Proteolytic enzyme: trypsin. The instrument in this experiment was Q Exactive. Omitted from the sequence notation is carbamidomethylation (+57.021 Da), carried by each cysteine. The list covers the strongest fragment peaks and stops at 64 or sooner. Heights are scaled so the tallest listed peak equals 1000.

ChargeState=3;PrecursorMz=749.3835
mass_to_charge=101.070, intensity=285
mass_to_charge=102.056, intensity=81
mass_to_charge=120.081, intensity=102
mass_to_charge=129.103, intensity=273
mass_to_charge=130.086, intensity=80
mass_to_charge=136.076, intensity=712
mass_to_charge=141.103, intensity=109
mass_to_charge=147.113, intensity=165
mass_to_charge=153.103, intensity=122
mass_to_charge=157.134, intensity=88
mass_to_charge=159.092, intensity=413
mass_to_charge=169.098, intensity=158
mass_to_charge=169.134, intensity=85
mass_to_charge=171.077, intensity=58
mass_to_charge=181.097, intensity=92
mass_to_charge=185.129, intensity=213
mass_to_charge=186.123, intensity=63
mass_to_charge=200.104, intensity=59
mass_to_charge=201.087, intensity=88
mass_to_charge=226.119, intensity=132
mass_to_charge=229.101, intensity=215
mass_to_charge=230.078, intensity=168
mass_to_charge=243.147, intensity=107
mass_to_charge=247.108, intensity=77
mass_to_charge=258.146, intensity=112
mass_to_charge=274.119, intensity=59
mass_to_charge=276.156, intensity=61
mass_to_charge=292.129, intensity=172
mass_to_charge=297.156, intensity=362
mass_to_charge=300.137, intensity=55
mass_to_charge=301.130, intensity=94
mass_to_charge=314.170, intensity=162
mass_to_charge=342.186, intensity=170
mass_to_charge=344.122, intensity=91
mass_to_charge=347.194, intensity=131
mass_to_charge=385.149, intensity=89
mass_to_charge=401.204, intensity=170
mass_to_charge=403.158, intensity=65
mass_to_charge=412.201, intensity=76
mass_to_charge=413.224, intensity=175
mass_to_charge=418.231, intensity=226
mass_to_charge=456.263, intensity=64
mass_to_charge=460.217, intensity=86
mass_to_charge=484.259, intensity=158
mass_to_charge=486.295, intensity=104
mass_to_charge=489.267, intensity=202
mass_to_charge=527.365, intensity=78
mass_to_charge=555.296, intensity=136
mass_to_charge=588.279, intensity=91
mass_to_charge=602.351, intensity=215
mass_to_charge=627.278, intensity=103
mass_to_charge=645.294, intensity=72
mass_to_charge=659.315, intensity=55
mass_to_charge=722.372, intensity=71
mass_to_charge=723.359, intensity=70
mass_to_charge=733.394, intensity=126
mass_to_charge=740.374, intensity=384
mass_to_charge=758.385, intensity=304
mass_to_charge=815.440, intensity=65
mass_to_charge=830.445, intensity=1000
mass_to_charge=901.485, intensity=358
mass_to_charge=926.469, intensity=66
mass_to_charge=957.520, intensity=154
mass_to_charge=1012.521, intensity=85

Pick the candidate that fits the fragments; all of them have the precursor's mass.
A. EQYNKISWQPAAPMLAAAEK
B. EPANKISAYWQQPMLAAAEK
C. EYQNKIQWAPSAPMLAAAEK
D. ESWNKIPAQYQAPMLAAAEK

D, which is ESWNKIPAQYQAPMLAAAEK. Matched ions (b and y): 9 for A, 8 for B, 9 for C and 13 for D.

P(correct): 0.99
Ion assignments: {"immonium Q": 101.07, "a(1)": 102.06, "y(1)-H2O": 129.10, "y(1)-NH3": 130.09, "immonium Y": 136.08, "int(PA-CO)": 141.10, "y(1)": 147.11, "int(LA-CO)": 157.13, "immonium W": 159.09, "int(PA)": 169.10, "int(LA)": 185.13, "int(AQ)": 200.10, "int(AE)": 201.09, "int(PM)": 229.10, "int(NK)": 243.15, "y(2)-H2O": 258.15, "int(SW)": 274.12, "y(2)": 276.16, "int(QY)": 292.13, "int(PAQ)": 297.16, "int(APM)": 300.14, "int(WN)": 301.13, "int(PML)": 342.19, "y(3)": 347.19, "b(3)-H2O": 385.15, "y(4)-NH3": 401.20, "b(3)": 403.16, "int(APML)": 413.22, "y(4)": 418.23, "int(PAQY)": 460.22, "int(PMLAA)": 484.26, "y(5)": 489.27, "int(PMLAAA)": 555.30, "int(PAQYQ)": 588.28, "y(6)": 602.35, "b(5)": 645.29, "int(PAQYQA)": 659.32, "y(7)": 733.39, "b(6)-H2O": 740.37, "b(6)": 758.39, "y(8)": 830.45, "y(9)": 901.49, "b(8)": 926.47, "y(10)-NH3": 1012.52}